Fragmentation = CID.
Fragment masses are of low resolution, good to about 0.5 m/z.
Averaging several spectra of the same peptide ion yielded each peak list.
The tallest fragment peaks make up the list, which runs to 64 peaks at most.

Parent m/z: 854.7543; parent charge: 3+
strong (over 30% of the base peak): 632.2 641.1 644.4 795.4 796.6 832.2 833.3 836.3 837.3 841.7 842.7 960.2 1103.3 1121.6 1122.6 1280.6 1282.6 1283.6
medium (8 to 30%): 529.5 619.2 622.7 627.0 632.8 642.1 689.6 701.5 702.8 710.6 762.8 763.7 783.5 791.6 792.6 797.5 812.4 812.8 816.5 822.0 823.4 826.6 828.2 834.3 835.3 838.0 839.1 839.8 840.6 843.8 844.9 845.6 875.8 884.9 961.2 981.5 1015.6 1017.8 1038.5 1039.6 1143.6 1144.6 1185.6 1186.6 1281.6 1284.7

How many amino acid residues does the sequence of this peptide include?
A total of 23 residues.

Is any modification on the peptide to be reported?
Nope.

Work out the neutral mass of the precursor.
By the relation M = (m/z − 1.00728) × 3, M is 2561.241 Da.

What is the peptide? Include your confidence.
* KREDDNSGIQHPFGSVPFGYGVR, high

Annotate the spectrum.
{"795.4": "y7+", "981.5": "y9+", "1038.5": "y10+", "1185.6": "y11+", "1282.6": "y12+", "710.6": "y13++", "960.2": "y18++", "1017.8": "y19++", "644.4": "b5+", "1015.6": "b9+", "1143.6": "b10+", "1280.6": "b11+", "641.1": "b11++", "689.6": "b12++", "762.8": "b13++", "791.6": "b14++", "796.6": "y7+ isotope", "1039.6": "y10+ isotope", "1144.6": "b10+ isotope", "1186.6": "y11+ isotope", "1281.6": "b11+ isotope", "1283.6": "y12+ isotope"}

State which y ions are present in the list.
y7, y9, y10, y11, y12, y13, y18 and y19.